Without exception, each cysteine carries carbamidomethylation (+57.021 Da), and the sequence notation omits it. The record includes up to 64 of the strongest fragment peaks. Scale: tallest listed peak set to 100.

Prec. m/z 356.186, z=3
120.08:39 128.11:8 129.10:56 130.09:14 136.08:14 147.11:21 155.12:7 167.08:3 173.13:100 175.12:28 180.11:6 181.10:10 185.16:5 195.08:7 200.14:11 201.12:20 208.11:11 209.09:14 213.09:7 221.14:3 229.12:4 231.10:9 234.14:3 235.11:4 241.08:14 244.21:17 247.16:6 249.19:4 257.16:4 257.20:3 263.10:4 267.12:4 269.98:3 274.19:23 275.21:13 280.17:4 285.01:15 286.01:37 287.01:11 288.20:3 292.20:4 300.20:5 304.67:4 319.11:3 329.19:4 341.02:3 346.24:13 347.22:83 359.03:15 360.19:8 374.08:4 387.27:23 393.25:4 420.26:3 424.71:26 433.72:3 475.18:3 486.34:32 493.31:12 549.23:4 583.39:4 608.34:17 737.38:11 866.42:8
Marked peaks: imm. F at 120.08, y(1)-H2O at 129.10, y(1)-NH3 at 130.09, y(1) at 147.11, a(2) at 173.13, b(2) at 201.12, y(4)++ at 247.16, y(2)-H2O at 257.20, y(2) at 275.21, y(5)++ at 304.67, y(3) at 346.24, y(6)-H2O++ at 360.19, y(7)-H2O++ at 424.71, y(7)++ at 433.72, y(4) at 493.31, y(5) at 608.34, y(6) at 737.38, y(7) at 866.42
Sequence: TVEEDFAKK (99%)
Mods: none
Formula: C47H75N11O17
Calculated mass: 1065.5342 Da
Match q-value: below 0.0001
Observed mass: 1065.536 Da
Order not fixed by the main ion series: T1-V2

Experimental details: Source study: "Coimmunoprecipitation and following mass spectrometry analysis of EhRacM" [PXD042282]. In terms of species, the sample is from Entamoeba histolytica HM-1:IMSS. Recorded for this sample: strain: HM-1:IMSS; material: trophozoites; genotype: empty vector (pEhEx-HA mock); treatment: DSP crosslinking; medium: BIS medium; extract: anti-HA co-immunoprecipitation eluate. Enzyme: trypsin. Mass spectrometer used: Orbitrap Fusion Lumos.